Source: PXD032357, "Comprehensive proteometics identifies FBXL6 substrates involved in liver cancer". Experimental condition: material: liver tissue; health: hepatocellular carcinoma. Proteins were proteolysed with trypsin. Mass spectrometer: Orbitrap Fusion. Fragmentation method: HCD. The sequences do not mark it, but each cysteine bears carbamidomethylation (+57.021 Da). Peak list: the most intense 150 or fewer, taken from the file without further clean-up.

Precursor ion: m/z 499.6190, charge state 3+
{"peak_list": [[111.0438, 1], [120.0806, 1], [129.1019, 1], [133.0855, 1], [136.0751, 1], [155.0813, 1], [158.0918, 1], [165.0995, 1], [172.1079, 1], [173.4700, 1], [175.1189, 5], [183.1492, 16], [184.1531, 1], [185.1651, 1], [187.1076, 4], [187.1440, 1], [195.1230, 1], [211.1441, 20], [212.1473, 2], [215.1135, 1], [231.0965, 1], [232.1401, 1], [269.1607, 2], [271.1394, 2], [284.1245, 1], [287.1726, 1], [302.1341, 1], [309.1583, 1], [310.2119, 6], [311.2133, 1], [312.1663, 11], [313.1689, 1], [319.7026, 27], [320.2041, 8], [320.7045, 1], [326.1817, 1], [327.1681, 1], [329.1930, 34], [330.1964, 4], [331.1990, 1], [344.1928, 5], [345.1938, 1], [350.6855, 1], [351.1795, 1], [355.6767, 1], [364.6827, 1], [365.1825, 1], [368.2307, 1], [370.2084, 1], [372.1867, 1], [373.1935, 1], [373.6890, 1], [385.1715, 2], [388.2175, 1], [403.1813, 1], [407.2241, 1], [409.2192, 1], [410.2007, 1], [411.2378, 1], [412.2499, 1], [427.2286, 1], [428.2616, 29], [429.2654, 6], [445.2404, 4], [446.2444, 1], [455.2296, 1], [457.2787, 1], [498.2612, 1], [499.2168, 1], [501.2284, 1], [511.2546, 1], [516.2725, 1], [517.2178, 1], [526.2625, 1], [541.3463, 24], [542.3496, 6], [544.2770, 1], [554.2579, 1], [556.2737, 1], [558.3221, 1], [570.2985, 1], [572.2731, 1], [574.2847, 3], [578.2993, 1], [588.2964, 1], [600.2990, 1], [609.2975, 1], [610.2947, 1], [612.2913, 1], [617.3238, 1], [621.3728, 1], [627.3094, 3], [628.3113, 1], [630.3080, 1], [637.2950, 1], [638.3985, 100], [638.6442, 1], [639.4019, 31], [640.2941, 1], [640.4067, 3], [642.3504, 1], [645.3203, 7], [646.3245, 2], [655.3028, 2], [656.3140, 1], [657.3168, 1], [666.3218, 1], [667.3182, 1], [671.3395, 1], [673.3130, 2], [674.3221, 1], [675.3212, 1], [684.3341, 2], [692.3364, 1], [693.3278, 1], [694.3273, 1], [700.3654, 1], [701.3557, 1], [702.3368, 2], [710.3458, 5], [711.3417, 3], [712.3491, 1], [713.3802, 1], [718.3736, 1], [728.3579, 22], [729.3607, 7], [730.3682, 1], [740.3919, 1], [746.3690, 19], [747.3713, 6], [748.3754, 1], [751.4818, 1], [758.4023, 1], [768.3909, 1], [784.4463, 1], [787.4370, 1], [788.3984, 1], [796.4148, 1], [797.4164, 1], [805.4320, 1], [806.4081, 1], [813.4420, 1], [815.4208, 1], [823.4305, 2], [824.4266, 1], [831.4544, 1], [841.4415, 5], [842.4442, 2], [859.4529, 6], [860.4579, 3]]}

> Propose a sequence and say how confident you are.
1. TK(gg)TEATIPLVPGR | 0.99

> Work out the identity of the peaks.
155.08 [internal-PG] | 158.09 [y1-NH3] | 165.10 [y3^2+] | 175.12 [y1] | 183.15 [internal-IP-CO] | 184.15 [internal-IP-CO isotope] | 211.14 [internal-IP] | 212.15 [internal-IP isotope] | 215.11 [y2-NH3] | 231.10 [internal-TE] | 232.14 [y2] | 284.12 [internal-TEA-H2O] | 302.13 [internal-TEA] | 310.21 [internal-PLV] | 311.21 [internal-PLV isotope] | 312.17 [y3-NH3] | 313.17 [y3-NH3 isotope] | 319.70 [y6^2+] | 320.20 [y6^2+ isotope] | 320.70 [y6^2+ 2nd isotope] | 326.18 [b2-H2O] | 327.17 [b2-NH3] | 329.19 [y3] | 330.20 [y3 isotope] | 331.20 [y3 2nd isotope] | 344.19 [b2] | 345.19 [b2 isotope] | 364.68 [b6-H2O^2+] | 365.18 [b6-H2O^2+ isotope] | 373.69 [b6^2+] | 403.18 [internal-TEAT] | 411.24 [y4-NH3] | 427.23 [b3-H2O] | 428.26 [y4] | 429.27 [y4 isotope] | 445.24 [b3] | 446.24 [b3 isotope] | 541.35 [y5] | 542.35 [y5 isotope] | 556.27 [b4-H2O] | 574.28 [b4] | 617.32 [a5] | 621.37 [y6-NH3] | 627.31 [b5-H2O] | 628.31 [b5-H2O isotope] | 638.40 [y6] | 639.40 [y6 isotope] | 640.41 [y6 2nd isotope] | 645.32 [b5] | 646.32 [b5 isotope] | 718.37 [a6] | 728.36 [b6-H2O] | 729.36 [b6-H2O isotope] | 730.37 [b6-H2O 2nd isotope] | 746.37 [b6] | 747.37 [b6 isotope] | 748.38 [b6 2nd isotope] | 751.48 [y7] | 831.45 [a7] | 841.44 [b7-H2O] | 842.44 [b7-H2O isotope] | 859.45 [b7] | 860.46 [b7 isotope]

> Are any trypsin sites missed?
None were missed.

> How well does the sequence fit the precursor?
Referenced to the computed m/z of 499.6192, the error is -0.4 ppm.

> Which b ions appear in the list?
b2, b3, b4, b5, b6 and b7.

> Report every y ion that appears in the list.
y1, y2, y3, y4, y5, y6 and y7.